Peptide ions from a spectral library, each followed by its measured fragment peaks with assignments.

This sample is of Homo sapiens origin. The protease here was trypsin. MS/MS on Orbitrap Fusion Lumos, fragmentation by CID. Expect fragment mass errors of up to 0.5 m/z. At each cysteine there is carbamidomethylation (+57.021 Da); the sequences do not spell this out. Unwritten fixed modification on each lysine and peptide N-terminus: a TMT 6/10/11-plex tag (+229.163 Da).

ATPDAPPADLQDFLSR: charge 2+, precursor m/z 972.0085
- 1329.65;100 "y12"
- 614.34;76 "b4"
- 878.46;50 "y7"
- 1541.72;49 "y14"
- 1258.63;41 "y11"
- 1065.53;36 "b9"
- 685.41;24 "b5"
- 522.34;21 "y4"
- 1421.73;18 "b12"
- 948.25;18
- 940.01;17
- 402.22;15 "b2"
- 950.67;14 "b8"
- 949.93;11
- 1161.61;11 "y10"
- 1432.41;10
- 963.15;9 "precursor-H2O++"
- 1330.53;8 "y12 M+1"
- 301.20;7 "b1"
- 1642.76;7 "y15"
- 629.84;7 "y11++"
- 1784.81;7
- 913.14;6
- 1087.54;6
- 358.28;6 "y3-NH3"
- 570.25;6
- 954.01;5
- 936.17;5
- 1785.88;5
- 374.29;5 "a2"
- 1306.57;5 "b11"
- 849.40;4
- 1350.90;4
- 960.15;4
- 737.32;4
- 1786.84;4
- 951.76;4 "b8 M+1"
- 1614.58;4
- 1787.77;4
- 929.08;3
- 946.50;3
- 942.46;3
- 1788.85;3
- 993.54;3 "y8"
- 1568.71;3 "b13"
- 1173.80;3
- 932.87;3
- 832.38;3
- 901.91;3
- 1259.51;3 "y11 M+1"
- 1713.69;3
- 955.78;3
- 1071.39;3
- 944.62;3
- 879.46;3 "b7"
- 1240.63;3 "y11-H2O"
- 1311.72;3 "y12-H2O"
- 634.31;3
- 1501.73;3
- 937.05;3
- 1223.50;3
- 922.64;3
- 1351.56;2
- 857.19;2
How sure: 0.99

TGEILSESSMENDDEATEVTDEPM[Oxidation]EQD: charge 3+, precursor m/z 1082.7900
- 1134.68;100
- 1307.26;90
- 980.31;89 "y8"
- 635.26;85 "y5"
- 1019.49;61
- 743.45;58 "b5"
- 981.34;56 "y8 M+1"
- 1298.46;48
- 1265.69;43
- 959.51;37 "b7"
- 1125.69;36
- 636.14;36 "y5 M+1"
- 1185.52;34
- 744.42;33 "b5 M+1"
- 1011.58;33
- 1133.75;31 "b19++ or b9"
- 1394.63;31 "b11 M+1"
- 1264.58;31 "b10"
- 960.51;30
- 1393.62;29 "b11"
- 1310.55;28
- 764.23;27 "y6"
- 1208.42;26 "y10"
- 1047.50;25
- 1020.68;25
- 1309.45;23 "y11"
- 630.38;23 "b4"
- 563.31;22
- 970.48;22
- 982.28;21
- 961.41;21
- 1209.41;20 "y10 M+1"
- 969.77;19
- 811.59;19
- 830.46;19 "b6"
- 1184.81;18 "b20++"
- 1603.76;17
- 1266.60;16
- 637.26;16
- 1395.65;15
- 1046.57;15 "b8"
- 1065.71;15
- 1121.07;14
- 1055.59;14
- 879.33;14 "y7"
- 1135.49;14
- 1242.78;14
- 1066.50;13
- 502.13;13
- 746.52;13
- 1210.47;13
- 934.97;13
- 831.52;12 "b6 M+1"
- 1039.23;12
- 880.24;12
- 1053.48;12
- 1508.56;12
- 745.54;12
- 1116.52;11
- 1624.51;11 "y14"
- 433.23;11
- 1380.78;11
- 1176.49;11
- 631.26;11 "b4 M+1"
How sure: 0.99

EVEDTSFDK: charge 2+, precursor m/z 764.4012
- 1152.48;100 "b8"
- 702.36;89 "b4"
- 826.45;77 "y5"
- 376.25;73 "y1"
- 710.83;44
- 1023.45;29
- 1370.61;29
- 1169.55;29 "y8"
- 1369.62;28
- 755.45;27 "precursor-H2O++"
- 505.29;23
- 359.17;22 "b1"
- 941.51;22 "y6"
- 732.41;21
- 1070.49;21 "y7"
- 1372.61;21
- 587.31;18 "b3"
- 1373.70;17
- 1128.47;17
- 742.43;14
- 458.23;14 "b2"
- 1298.60;14
- 506.28;13
- 1022.46;13
- 725.43;13 "y4"
- 747.33;12
- 746.32;12
- 230.15;12
- 638.39;12 "y3"
- 982.17;12
- 685.61;11
- 1170.49;11 "y8 M+1"
- 1371.63;10
- 803.42;10 "b5"
- 331.22;9 "a1"
- 890.45;8 "b6"
- 491.37;7 "y2"
- 400.21;7
- 731.50;6
- 1037.51;6 "b7"
- 720.38;6
- 1019.48;5 "b7-H2O"
- 1127.45;5
- 1352.61;5
- 605.24;5
- 1052.51;5 "y7-H2O"
- 1153.49;5 "b8 M+1"
- 736.81;5
- 749.42;5
- 372.43;5
- 740.29;5
- 728.67;5
- 430.32;4 "a2"
- 447.37;4
- 722.53;4
- 687.31;4
- 752.44;4
- 733.41;4
- 827.47;4 "y5 M+1"
- 686.58;4
- 1151.62;4 "y8-H2O"
- 701.54;4
- 872.39;4 "b6-H2O"
- 649.23;4
How sure: 0.99

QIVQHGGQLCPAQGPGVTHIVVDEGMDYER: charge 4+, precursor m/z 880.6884
- 1085.72;100 "y20++"
- 770.38;81 "y6"
- 675.99;68 "b10++"
- 732.50;65 "b19+++"
- 1212.52;55 "y10"
- 539.45;55 "b8++"
- 803.27;51 "b21+++"
- 595.97;49 "b9++"
- 1165.78;45 "y21++"
- 1018.81;43 "b27+++"
- 836.42;34 "b22+++"
- 824.14;31 "b13++"
- 726.61;31
- 850.24;31
- 1113.44;28 "y9"
- 1213.48;28 "y10 M+1"
- 698.43;26 "b4"
- 848.70;25
- 630.54;25
- 1222.24;24 "y22++"
- 662.07;23
- 1086.45;23
- 899.31;22 "y7"
- 1325.56;22 "y11"
- 1020.66;21 "b18-H2O++"
- 979.24;21 "b17++"
- 1014.37;19 "y8"
- 852.64;19 "b14++"
- 1343.27;19 "y25++"
- 835.49;18 "b5"
- 723.25;17
- 1156.71;16
- 849.43;16
- 1166.49;15
- 917.72;13
- 1114.45;13 "y9 M+1"
- 467.16;13 "y3"
- 759.91;13 "b12++"
- 1326.59;12 "y11 M+1"
- 1092.62;12
- 862.97;12
- 581.98;11
- 856.06;11
- 1015.32;11 "y8 M+1"
- 909.01;11 "y16++"
- 446.95;11 "b6++"
- 760.82;11
- 945.07;10
- 475.44;10 "b7++"
- 937.18;10
- 1314.83;10 "y24++"
- 570.39;10 "b3"
- 1121.80;10
- 418.33;9 "b5++"
- 941.71;9 "y26+++"
- 717.31;9
- 854.68;9
- 667.17;9
- 871.90;9
- 1030.13;9
- 937.90;9 "y17++"
- 764.39;9
- 699.40;8 "b4 M+1"
- 525.45;8
How sure: 0.99